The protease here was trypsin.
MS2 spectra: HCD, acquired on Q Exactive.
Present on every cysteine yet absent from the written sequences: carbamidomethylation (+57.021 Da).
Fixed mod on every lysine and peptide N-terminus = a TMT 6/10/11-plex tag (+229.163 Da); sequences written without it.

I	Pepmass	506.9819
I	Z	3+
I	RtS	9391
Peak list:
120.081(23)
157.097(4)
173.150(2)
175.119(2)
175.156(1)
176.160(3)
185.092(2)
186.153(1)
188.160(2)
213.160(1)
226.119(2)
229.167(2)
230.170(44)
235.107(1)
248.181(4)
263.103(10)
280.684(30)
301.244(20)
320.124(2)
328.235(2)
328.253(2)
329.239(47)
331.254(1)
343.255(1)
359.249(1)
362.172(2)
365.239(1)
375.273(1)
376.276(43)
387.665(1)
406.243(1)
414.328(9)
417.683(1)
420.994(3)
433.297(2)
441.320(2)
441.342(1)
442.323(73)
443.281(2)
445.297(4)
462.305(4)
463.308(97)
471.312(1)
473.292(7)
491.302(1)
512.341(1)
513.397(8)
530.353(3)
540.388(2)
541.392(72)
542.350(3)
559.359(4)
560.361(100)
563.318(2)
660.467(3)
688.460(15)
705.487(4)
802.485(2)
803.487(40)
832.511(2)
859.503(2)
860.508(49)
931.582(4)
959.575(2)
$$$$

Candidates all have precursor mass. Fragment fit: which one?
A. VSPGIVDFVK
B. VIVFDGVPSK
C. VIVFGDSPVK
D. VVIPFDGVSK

Candidate B: VIVFDGVPSK. Series b and y, matched ions: 2 for A, 11 for B, 6 for C and 4 for D.

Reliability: 0.99
Peak annotations: y(3) = 560.361 | y(2) = 463.308 | b(2) = 442.323 | b(3) = 541.392 | b(6) = 860.508 | b(1) = 329.239 | whole tag = 230.170 | y(1) = 376.276 | b(5) = 803.487 | y(3)²⁺ = 280.684 | immonium F = 120.081 | a(1) = 301.244 | b(4) = 688.460 | int FD = 263.103 | a(2) = 414.328 | a(3) = 513.397 | int GV = 157.097 | a(7) = 931.582 | y(2)-H2O = 445.297 | y(3)-H2O = 542.350 | a(4) = 660.467 | int PS = 185.092 | int VFD = 362.172 | int FDG = 320.124 | a(6) = 832.511 | b(7) = 959.575 | y(1)-NH3 = 359.249 | int FD-CO = 235.107 | int IV = 213.160